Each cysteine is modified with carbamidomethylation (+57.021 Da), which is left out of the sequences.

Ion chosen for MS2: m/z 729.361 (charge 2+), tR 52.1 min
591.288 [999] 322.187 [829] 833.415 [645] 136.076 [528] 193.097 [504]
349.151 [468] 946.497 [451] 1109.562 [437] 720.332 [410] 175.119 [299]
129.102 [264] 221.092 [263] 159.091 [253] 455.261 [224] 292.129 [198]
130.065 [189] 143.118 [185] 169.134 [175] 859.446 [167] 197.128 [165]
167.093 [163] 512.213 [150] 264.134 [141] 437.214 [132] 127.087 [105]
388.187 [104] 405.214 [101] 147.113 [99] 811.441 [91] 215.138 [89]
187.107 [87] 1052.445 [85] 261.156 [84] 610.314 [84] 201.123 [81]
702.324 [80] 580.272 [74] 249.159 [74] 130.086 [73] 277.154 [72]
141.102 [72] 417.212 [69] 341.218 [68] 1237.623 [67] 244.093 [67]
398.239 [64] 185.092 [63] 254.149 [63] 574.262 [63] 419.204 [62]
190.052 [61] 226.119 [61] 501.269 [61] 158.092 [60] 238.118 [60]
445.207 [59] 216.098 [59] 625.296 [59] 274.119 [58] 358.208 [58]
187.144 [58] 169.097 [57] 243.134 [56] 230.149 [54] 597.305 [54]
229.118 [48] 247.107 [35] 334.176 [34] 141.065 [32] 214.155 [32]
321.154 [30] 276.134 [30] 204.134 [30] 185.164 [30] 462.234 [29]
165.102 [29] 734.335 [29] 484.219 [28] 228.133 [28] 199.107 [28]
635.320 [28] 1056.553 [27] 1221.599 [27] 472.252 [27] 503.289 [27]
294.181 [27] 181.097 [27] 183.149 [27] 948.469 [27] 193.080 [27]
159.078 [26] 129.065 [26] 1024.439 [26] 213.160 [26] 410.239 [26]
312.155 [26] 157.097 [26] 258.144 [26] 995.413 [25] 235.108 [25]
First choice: GYQYLLEPGDFR
Confidence: very high, 99%
Alternatives: none
Modifications: none
Cleavages seen: 9 of 11
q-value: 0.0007
Marked peaks: 591.288 = y5+, 322.187 = y2+, 833.415 = y7+, 136.076 = imm(Y), 193.097 = a2+, 349.151 = b3+, 946.497 = y8+, 1109.562 = y9+, 720.332 = y6+, 175.119 = y1+, 221.092 = b2+, 292.129 = int YQ, 512.213 = b4+, 264.134 = int YQ-CO, 437.214 = y3+, 405.214 = int QYL, 215.138 = int LE-CO, 610.314 = y10-H2O++, 702.324 = y6-H2O+, 249.159 = int YL-CO, 277.154 = int YL, 417.212 = y7++, 1237.623 = y10+, 574.262 = y5-NH3+, 419.204 = y3-H2O+, 158.092 = y1-NH3+, 625.296 = b5+, 243.134 = int LE, 597.305 = a5+, 321.154 = a3+, 484.219 = a4+

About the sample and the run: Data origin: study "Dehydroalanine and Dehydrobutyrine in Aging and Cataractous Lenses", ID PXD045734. Sample: Homo sapiens. Experimental condition: material: lens fiber cells; extract: urea-insoluble fraction; lens region: cortex. The digest was prepared with trypsin. Recorded with HCD fragmentation (instrument: Q Exactive).